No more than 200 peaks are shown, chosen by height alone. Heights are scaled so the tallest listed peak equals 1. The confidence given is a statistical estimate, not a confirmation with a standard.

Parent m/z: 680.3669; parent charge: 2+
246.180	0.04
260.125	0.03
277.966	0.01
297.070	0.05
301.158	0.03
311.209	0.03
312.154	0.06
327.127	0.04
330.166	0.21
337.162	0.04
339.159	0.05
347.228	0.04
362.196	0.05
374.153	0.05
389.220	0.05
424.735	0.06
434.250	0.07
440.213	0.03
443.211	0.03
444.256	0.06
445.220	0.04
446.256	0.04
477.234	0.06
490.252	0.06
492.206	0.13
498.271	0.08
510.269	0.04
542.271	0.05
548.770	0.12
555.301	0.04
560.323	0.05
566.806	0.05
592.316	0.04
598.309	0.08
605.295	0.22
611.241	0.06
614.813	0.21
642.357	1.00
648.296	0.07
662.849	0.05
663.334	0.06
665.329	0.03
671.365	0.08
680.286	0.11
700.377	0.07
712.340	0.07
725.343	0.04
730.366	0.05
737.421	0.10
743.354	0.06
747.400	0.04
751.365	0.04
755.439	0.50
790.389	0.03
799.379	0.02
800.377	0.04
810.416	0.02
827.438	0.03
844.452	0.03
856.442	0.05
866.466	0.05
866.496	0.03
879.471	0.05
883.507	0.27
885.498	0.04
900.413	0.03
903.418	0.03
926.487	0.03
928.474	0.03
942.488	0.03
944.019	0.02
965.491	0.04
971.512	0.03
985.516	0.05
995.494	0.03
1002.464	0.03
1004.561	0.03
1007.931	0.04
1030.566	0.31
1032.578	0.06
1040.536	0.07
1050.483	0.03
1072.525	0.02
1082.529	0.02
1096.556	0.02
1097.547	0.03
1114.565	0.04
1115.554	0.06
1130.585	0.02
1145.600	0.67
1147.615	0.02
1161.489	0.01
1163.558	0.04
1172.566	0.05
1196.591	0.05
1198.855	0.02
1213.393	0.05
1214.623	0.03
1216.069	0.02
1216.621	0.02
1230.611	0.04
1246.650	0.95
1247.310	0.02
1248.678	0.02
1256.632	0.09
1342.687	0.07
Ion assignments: 246.180 -> y2, 347.228 -> y3, 642.357 -> y6, 755.439 -> y7, 883.507 -> y8, 1030.566 -> y9, 1145.600 -> y10, 1246.650 -> y11, 330.166 -> b3, 477.234 -> b4, 605.295 -> b5, 926.487 -> b8, 1114.565 -> b10, 737.421 -> y7-18, 866.466 -> y8-17, 614.813 -> y11-18^2, 312.154 -> b3-18, 700.377 -> b6-18, 995.494 -> b9-18, 1096.556 -> b10-18, 1097.547 -> b10-17, 548.770 -> b10-18^2, 1196.591 -> b11-17, 598.309 -> b11-18^2, 671.365 -> p-18^2, 260.125 -> int. AST, 389.220 -> int. FQL, 492.206 -> int. TDFQ
Peptide: ITDFQLHASTVK - almost certain, 99%
PTMs: none
Error: -0.1 ppm
Intensity explained: 63%
Cleavages seen: 9 of 11
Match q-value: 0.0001
Source protein: Inactive carboxypeptidase-like protein X2 (CPXM2, Q8N436)
Location: 146-157
Neutral mass: 1358.719 Da
Stretches of unproven order: H7-A8, V11-K12

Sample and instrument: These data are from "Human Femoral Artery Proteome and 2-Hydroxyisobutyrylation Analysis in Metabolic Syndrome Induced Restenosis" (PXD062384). The sample was sourced from Homo sapiens. Enzyme: trypsin. The instrument was timsTOF Pro. Note that fragments of known charge are reported as if singly charged.